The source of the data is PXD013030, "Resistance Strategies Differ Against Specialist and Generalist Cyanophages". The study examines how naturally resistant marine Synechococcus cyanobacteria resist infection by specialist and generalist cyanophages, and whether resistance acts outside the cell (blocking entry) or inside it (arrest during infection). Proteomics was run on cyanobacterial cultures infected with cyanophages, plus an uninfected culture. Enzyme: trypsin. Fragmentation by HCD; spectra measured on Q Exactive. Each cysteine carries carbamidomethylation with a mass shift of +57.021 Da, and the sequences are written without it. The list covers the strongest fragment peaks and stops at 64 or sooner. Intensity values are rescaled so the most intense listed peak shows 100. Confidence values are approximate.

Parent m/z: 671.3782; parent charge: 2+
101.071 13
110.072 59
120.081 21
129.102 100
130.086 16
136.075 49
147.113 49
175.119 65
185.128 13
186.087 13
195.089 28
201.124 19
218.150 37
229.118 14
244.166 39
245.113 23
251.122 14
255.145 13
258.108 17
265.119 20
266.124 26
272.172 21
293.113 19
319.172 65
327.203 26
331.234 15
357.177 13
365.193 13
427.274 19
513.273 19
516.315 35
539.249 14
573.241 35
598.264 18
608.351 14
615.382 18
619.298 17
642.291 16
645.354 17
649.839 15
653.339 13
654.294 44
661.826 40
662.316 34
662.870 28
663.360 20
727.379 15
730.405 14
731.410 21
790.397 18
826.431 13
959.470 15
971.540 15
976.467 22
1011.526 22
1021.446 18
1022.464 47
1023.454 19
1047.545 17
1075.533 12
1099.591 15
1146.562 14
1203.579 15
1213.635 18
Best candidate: KNQDQLVGQIAK
Assignment confidence: secure
Alternatives: nothing close
Mods: none; Formula: C57H100N18O19; Matched intensity: 28%; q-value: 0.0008; Precursor neutral mass: 1340.742 Da; Order taken from the database: D4-L6, G8-Q9
Assignments:
- y1-H2O, 129.102
- y1, 147.113
- y2, 218.150
- y5, 516.315
- precursor-NH3 2+, 662.870
- b9, 1011.526
- y2-NH3, 201.124
- y11, 1213.635
- y6, 615.382
- y1-NH3, 130.086
- b6, 727.379
- y10, 1099.591
- y9, 971.540
- y3, 331.234
- Imm-Q, 101.071
- internal DQL, 357.177
- b7, 826.431